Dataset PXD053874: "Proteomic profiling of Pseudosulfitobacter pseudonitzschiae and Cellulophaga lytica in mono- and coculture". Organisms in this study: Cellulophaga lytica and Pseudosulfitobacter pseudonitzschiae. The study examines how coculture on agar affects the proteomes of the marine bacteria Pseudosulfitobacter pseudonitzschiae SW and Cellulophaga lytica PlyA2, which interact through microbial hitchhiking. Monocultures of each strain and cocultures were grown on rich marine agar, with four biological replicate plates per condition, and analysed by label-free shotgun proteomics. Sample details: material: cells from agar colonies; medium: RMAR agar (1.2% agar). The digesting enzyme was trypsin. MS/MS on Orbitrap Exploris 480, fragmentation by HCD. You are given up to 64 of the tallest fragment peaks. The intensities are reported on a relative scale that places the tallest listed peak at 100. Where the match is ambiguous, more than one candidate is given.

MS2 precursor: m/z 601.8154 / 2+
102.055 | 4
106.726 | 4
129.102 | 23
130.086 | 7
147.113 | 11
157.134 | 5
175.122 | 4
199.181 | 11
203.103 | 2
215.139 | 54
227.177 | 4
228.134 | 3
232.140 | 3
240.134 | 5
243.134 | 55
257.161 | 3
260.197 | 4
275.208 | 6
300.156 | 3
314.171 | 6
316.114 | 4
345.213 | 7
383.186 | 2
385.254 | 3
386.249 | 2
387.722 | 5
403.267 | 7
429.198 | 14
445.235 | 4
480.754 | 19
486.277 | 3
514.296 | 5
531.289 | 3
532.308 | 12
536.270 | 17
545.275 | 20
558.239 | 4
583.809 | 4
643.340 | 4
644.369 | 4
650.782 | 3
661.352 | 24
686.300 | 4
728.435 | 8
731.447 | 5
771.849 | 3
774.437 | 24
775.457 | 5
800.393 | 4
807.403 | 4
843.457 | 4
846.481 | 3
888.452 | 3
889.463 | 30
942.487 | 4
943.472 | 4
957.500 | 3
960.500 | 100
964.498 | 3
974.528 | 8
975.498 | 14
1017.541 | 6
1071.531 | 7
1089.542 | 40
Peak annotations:
imm(E)	102.055
y1-H2O	129.102
y1-NH3	130.086
y1	147.113
a2	215.139
b2	243.134
internal-QK	257.161
y2	275.208
internal-ADI	300.156
b3	314.171
internal-EAD	316.114
y3-H2O	385.254
y6 2+	387.722
y3	403.267
b4	429.198
y7 2+	445.235
y8 2+	480.754
y4-H2O	514.296
y4	532.308
y9-H2O 2+	536.270
y9 2+	545.275
y5-H2O	643.340
y5	661.352
y6	774.437
y7	889.463
y8-H2O	942.487
y8-NH3	943.472
y8	960.500
y9-H2O	1071.531
y9	1089.542
Possible peptides:
1) IEADIEEQKK (90%)
Modified residues: none; Elemental formula: C51H87N13O20; Theoretical neutral mass: 1201.6190 Da; Mass error: -2.3 ppm; Explained intensity: 77%; Backbone bonds with an ion: 9 of 9; From protein: Small ribosomal subunit protein bS1 (Celly_0178, F0RGI8); Position in protein: 219-228; Specificity: one end was not made by the enzyme; Order not shown by the fragments: none